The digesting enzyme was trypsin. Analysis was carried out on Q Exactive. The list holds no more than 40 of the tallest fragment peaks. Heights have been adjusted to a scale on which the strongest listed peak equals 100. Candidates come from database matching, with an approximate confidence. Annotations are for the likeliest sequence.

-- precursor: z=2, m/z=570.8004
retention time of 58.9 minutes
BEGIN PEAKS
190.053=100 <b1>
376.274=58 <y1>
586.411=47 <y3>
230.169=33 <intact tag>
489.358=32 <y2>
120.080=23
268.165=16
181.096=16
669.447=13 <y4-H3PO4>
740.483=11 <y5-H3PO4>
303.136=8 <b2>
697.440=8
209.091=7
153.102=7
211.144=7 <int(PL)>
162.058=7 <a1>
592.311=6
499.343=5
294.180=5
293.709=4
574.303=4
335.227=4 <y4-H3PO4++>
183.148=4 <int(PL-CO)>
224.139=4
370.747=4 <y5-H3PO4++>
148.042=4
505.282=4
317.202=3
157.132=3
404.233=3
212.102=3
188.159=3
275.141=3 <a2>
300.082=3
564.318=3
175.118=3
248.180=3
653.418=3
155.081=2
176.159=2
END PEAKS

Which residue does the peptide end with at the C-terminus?
It is lysine (K).

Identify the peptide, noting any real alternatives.
[Acetyl]-M[Oxidation]IAT[Phospho]PLK[TMT6plex]
Posterior probability: 0.99

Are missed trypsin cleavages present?
The peptide contains none.

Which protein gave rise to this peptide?
Mis18-binding protein 1 (MIS18BP1, Q6P0N0), residues 1 to 7.

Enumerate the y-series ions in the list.
y1, y2 and y3.

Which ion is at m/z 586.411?
You are looking at y3 at m/z 586.411, which corresponds to the last 3 residues (PLK), charge 1+.